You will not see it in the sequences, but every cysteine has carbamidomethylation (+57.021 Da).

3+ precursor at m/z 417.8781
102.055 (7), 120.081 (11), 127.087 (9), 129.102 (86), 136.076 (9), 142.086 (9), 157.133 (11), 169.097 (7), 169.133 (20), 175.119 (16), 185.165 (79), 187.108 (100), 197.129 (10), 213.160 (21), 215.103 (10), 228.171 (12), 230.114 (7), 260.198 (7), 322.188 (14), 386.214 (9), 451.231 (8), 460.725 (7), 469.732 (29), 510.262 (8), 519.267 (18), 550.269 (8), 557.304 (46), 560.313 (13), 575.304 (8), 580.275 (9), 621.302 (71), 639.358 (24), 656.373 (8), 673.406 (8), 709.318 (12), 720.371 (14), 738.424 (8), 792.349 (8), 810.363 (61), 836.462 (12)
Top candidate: DVVKTEEEFR
Confidence: 99%
Chemical formula: C54H86N14O20 | Theoretical neutral mass: 1250.6143 Da | Error: -1.4 ppm | Intensity explained: 38% | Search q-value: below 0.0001 | Observed mass: 1250.612 Da
Ions assigned:
immonium E: 102.06
immonium F: 120.08
y1: 175.12
a2: 187.11
b2: 215.10
y2: 322.19
y3: 451.23
y7-H2O^2: 460.73
y7^2: 469.73
y8-H2O^2: 510.26
y8^2: 519.27
y4: 580.28
y5: 709.32
y6-H2O: 792.35
y6: 810.36

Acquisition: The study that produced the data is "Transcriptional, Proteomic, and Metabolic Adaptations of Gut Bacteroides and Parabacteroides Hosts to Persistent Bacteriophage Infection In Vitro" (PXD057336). Digestion enzyme: trypsin. Instrument = Orbitrap Exploris 480; fragmentation = HCD.